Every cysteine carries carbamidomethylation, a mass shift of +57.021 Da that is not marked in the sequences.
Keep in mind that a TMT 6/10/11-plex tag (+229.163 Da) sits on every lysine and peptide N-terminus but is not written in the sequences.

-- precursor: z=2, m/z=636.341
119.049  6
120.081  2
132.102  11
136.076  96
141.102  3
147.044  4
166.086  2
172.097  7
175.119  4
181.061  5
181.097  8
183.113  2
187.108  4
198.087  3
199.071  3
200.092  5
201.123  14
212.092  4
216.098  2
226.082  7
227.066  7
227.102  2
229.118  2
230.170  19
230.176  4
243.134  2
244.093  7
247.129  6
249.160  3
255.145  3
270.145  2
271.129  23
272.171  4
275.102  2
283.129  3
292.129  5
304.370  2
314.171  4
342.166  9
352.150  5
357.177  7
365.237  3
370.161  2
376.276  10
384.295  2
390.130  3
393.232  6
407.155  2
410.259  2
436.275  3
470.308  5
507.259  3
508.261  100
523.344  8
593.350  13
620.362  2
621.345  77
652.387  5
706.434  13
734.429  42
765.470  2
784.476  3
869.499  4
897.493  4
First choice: YDLLYQDI
ID confidence: secure, 99%
Mods: only the fixed ones | Calculated mass: 1270.6648 Da | From protein: Thioredoxin-like protein 4B (TXNL4B, Q9NX01) | Location: 142-149 | Organism: Homo sapiens | Observed mass: 1270.667 Da
Identified fragments: y1 at 132.102, y2 at 247.129, b1 at 393.232, b2 at 508.261, b3 at 621.345, b4 at 734.429, b5 at 897.493, y2-H2O at 229.118, y3-H2O at 357.177, a1 at 365.237, a3 at 593.350, a4 at 706.434, a5 at 869.499, int. QD-CO at 216.098, int. QD at 244.093, int. YQ at 292.129, int. YQD at 407.155, immonium Y at 136.076, intact tag at 230.170

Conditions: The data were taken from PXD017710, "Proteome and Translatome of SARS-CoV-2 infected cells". The sample was sourced from Homo sapiens. Sample conditions: run type: fraction series; material: cells; fraction: 2. Peptides were generated by digestion with trypsin. The instrument in this experiment was Q Exactive HF; ions were fragmented by HCD.